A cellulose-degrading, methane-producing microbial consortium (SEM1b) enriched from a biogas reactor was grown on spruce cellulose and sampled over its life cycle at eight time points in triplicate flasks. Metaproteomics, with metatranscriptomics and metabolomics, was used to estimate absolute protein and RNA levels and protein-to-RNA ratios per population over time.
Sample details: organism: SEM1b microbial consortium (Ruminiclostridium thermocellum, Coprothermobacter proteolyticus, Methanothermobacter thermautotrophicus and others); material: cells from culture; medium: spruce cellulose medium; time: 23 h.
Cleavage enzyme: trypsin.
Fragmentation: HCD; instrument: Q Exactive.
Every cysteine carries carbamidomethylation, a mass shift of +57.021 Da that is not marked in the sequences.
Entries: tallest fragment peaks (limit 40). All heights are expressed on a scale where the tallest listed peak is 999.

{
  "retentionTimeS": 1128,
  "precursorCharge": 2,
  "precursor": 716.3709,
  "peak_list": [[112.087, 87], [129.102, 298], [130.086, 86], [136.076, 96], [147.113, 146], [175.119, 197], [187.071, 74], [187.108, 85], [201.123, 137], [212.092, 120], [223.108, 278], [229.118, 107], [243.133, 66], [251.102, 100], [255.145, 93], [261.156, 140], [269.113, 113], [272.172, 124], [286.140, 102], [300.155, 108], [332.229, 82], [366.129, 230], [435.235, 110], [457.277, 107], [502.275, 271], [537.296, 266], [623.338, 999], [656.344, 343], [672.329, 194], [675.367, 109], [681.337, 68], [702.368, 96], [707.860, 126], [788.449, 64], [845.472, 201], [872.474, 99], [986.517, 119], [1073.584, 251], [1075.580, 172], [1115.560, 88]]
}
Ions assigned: {"175.119": "y1 +R", "272.172": "y2 +P", "435.235": "y3 +Y", "502.275": "y8++", "623.338": "y10++ +IE", "187.071": "b2 +AD", "300.155": "b3 +I", "255.145": "y2-NH3", "702.368": "y5-NH3", "872.474": "y7-NH3", "986.517": "y8-NH3", "1115.560": "y9-NH3", "707.860": "precursor-NH3++", "201.123": "DI-CO internal", "229.118": "DI internal", "243.133": "IE internal", "112.087": "immonium R-NH3", "136.076": "immonium Y"}
Candidates, best first: {"ADIENGIQRYPR": 0.99}
Calculated monoisotopic mass: 1430.7266 Da; Precursor mass error: +0.4 ppm; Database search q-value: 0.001; Precursor neutral mass: 1430.727 Da